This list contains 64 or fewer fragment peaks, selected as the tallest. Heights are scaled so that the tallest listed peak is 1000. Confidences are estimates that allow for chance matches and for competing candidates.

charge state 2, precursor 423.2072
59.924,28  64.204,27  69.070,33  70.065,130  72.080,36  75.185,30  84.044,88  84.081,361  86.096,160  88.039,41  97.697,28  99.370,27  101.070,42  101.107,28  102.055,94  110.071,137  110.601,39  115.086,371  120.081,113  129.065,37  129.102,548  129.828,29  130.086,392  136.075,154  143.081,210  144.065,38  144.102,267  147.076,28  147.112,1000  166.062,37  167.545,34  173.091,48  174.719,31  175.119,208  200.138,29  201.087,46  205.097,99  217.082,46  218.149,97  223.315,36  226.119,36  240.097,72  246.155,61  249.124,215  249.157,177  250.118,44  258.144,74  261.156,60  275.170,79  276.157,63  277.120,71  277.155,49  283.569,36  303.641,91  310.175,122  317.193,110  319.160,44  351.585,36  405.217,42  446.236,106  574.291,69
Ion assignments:
- 175.119: y1 +R
- 246.155: y2 +A
- 317.193: y3 +A
- 446.236: y4 +E
- 574.291: y5 +Q
- 143.081: b2 +AA
- 115.086: a2
- 84.044: Imm-E-H2O
- 101.070: Imm-Q
- 102.055: Imm-E
Plausible peptides:
  AAEQEAAR (confidence 99%)
PTMs: none | Elemental formula: C33H56N12O14 | Calculated monoisotopic mass: 844.4039 Da | Intensity explained: 20% | Bond coverage: 6 of 7 | Source protein: N-acetylaspartate synthetase (NAT8L, Q8N9F0) | Neutral mass: 844.400 Da

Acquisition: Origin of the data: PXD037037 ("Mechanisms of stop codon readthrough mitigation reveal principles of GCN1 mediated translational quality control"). Species in the dataset: Caenorhabditis elegans and Homo sapiens. Protease used: trypsin. Fragmentation by HCD; spectra measured on Q Exactive HF.